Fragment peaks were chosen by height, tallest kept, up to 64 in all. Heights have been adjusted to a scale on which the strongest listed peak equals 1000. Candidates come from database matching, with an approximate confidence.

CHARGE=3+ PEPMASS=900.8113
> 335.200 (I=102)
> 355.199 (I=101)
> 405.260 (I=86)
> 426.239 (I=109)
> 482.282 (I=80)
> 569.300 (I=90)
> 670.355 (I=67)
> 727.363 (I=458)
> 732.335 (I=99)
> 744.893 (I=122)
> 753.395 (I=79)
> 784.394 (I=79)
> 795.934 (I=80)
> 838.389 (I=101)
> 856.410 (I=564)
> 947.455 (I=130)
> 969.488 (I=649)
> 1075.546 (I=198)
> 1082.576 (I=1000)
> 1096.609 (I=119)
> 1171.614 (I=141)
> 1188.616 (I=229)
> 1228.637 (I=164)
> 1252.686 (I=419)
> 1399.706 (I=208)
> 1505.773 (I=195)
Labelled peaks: y_5 at 569.300, y_7 at 727.363, b_14(2+) at 753.395, y_8-18 at 838.389, y_8 at 856.410, y_9 at 969.488, b_10 at 1075.546, y_10 at 1082.576, b_11-17 at 1171.614, b_11 at 1188.616, y_12 at 1252.686, y_13 at 1399.706, b_14 at 1505.773
Proposed peptide: LKYPNTGTEALLM[Oxidation]GILIEGTSFTSK (90%)
Molecular formula: C121H198N28O39S
Calculated monoisotopic mass: 2699.4092 Da
Mass error: +1.1 ppm
Share of listed intensity explained: 76%
Bonds covered: 10 of 24
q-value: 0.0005
Measured neutral mass: 2699.412 Da

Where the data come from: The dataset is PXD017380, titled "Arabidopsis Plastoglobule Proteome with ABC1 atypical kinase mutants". Species: Arabidopsis thaliana. The sample: strain: Col-0; time: 2.5 weeks growth; medium: soil, 16 hour photoperiod. The protease used was trypsin. The instrument was Q Exactive.